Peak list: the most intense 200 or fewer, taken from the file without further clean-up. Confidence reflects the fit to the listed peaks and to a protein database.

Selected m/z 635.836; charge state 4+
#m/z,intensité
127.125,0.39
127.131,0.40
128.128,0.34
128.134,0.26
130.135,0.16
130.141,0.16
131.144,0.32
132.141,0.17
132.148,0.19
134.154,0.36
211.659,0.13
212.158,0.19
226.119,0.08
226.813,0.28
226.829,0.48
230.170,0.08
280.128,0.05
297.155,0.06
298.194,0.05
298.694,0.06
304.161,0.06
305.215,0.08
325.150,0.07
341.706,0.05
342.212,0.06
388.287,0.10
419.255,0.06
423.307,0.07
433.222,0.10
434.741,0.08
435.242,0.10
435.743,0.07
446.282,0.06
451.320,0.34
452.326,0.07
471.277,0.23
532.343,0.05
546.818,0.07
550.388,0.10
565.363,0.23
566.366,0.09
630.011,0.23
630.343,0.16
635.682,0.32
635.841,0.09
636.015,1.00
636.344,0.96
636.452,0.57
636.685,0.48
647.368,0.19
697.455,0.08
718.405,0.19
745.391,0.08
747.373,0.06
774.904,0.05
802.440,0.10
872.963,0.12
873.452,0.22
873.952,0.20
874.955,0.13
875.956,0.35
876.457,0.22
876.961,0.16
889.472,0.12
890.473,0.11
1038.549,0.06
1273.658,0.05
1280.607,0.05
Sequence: [TMTpro]-NIDAM[Oxidation]AQSEPQASQAINK[TMTpro]
Estimated confidence: strong, 90%
Modifications: a TMTpro tag on the N-terminus, oxidation on M5 and a TMTpro tag on K18
Elemental formula: C94[13C]14H180N26[15N]4O37S
Calculated monoisotopic mass: 2539.3197 Da
Bond coverage: 7 of 17
From protein: Putative solute-binding periplasmic protein of ABC transport (ssuA, Q6MJM3)
Protein's organism: Bdellovibrio bacteriovorus
Observed mass: 2539.315 Da
Fragment ions:
127.131 reporter
127.125 reporter
134.154 reporter
451.320 y1
128.128 reporter
131.144 reporter
128.134 reporter
565.363 y2
647.368 b3
132.148 reporter
718.405 b4
132.141 reporter
130.135 reporter
130.141 reporter
566.366 y2+i
635.841 prec^4
305.215 intact tag
452.326 y1+i
419.255 b1
297.155 int. PQA
1280.607 b9
532.343 b2

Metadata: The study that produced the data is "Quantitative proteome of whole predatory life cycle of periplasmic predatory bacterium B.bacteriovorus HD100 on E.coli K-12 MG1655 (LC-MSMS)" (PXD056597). The specimen is from Bdellovibrio bacteriovorus HD100. Conditions of this sample: strain: HD100 and K-12 MG1655; material: cell pellet; genotype: wild type; medium: Ca/HEPES buffer. The digest was prepared with trypsin. The peptides were measured on Orbitrap Fusion Lumos.